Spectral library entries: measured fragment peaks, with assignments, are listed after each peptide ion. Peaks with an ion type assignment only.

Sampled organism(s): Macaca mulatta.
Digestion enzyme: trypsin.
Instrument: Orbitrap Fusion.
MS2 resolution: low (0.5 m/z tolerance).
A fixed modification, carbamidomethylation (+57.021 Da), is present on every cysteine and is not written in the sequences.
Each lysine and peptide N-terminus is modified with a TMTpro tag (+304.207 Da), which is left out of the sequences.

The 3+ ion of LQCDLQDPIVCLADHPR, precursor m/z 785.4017
1177.5,999 [y10 or b7]
589.3,654 [y10²⁺]
821.4,388 [b4]
868.3,329 [y7]
967.4,275 [y8]
934.5,223 [b5]
1062.5,199 [b6]
968.5,183 [y8 iso1]
546.3,175 [b2]
595.3,175 [y5]
637.8,169 [b8²⁺ or y11-H2O²⁺]
869.4,163 [y7 iso1]
409.2,155 [y3]
1042.4,152 [b15²⁺]
935.4,133 [b5 iso1]
822.4,132 [b4 iso1]
708.3,126 [y6]
1292.7,126 [y11]
1063.5,122 [b6 iso1]
646.8,100 [y11²⁺]
524.3,94 [y4]
767.4,92 [y13²⁺]
1486.7,78 [b10]
1293.6,74 [y11 iso1]
580.2,73 [y10-H2O²⁺]
418.3,67 [b1]
1387.6,64 [b9]
706.4,63 [b3]
272.2,61 [y2]
1388.7,56 [b9 iso1]
ID confidence: almost certain, 99%

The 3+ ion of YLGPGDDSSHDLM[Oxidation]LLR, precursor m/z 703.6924
638.4,999 [b3]
581.3,686 [b2]
601.8,684 [y10²⁺]
907.4,665 [b6]
776.4,662 [y6]
661.3,555 [y5]
544.3,514 [y9²⁺]
1022.5,466 [b7]
967.9,395 [b15²⁺]
913.4,384 [y7]
908.4,362 [b6 iso1]
687.9,316 [y12²⁺]
911.5,295 [b14²⁺]
667.3,294 [b10²⁺]
1023.4,290 [b7 iso1]
ID confidence: almost certain, 99%